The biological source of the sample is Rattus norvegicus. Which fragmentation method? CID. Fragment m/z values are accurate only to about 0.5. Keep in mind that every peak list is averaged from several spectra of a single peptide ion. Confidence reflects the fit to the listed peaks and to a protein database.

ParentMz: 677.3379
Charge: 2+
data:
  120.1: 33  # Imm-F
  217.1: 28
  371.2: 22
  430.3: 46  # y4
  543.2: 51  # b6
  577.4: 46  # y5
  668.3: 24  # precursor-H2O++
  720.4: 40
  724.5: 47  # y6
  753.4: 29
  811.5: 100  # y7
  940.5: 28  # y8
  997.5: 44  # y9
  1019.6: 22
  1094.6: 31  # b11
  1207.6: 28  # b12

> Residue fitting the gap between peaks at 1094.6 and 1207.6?
The residue mass of leucine or isoleucine (L/I) is 113.1, which matches the gap of 113.0.

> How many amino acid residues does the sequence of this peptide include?
13 residues.

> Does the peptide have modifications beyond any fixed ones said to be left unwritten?
Yes: cyclisation to pyroglutamate on Q1.

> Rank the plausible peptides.
Q[-17.0265]GTSGESFFGLLK
Estimated confidence: 0.99

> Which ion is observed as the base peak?
The m/z 811.5 peak is y7, meaning the last 7 residues (SFFGLLK), charge 1+.

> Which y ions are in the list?
y4, y5, y6, y7, y8 and y9.

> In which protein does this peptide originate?
Signal-induced proliferation-associated 1-like protein 1 (Sipa1l1, O35412), residues 215 to 227.